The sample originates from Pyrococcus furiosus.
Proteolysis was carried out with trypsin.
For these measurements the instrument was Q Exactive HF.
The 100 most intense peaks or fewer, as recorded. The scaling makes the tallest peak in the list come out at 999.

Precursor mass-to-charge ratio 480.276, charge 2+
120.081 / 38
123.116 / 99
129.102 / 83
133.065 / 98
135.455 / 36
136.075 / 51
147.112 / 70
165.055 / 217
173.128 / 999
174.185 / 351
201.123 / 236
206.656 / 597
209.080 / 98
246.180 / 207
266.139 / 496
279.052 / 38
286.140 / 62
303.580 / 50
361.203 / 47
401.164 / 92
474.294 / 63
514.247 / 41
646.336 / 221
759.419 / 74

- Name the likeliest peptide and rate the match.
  {"SLLGDLDVK": "99%"}

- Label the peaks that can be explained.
  129.102 y(1)-H2O, 147.112 y(1), 173.128 a(2), 201.123 b(2), 246.180 y(2), 286.140 internal-LGD, 361.203 y(3), 401.164 internal-GDLD, 474.294 y(4), 646.336 y(6), 759.419 y(7)

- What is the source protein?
  DUF2110 domain-containing protein (PFDSM3638_02440, A0A5C0XMU9), residues 25 to 33.

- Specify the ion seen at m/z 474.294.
  m/z 474.294 is identified as y(4), representing the last 4 residues (LDVK), charge 1+.